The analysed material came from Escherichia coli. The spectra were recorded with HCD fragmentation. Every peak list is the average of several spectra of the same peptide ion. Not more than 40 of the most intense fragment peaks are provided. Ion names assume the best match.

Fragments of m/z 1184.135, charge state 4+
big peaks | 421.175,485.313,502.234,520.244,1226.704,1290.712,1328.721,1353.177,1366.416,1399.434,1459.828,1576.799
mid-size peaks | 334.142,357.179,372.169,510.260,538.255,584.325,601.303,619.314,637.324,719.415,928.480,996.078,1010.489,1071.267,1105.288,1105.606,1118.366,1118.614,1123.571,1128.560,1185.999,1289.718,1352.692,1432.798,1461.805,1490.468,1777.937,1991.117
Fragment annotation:
ion	m/z
y4	485.313
y6	719.415
y11	1289.718
y13	1459.828
y18++	996.078
y22++	1226.704
y37+++	1328.721
y38+++	1366.416
y39+++	1399.434
b5	538.255
b6	637.324
b3-H2O	334.142
b4-H2O	421.175
b5-H2O	520.244
b6-H2O	619.314
a5	510.260
Peptide call: YTSSVVIDESVIQGIKDAASFAPLHNPAHLIGIEEALKSFPQLK
Match confidence: tentative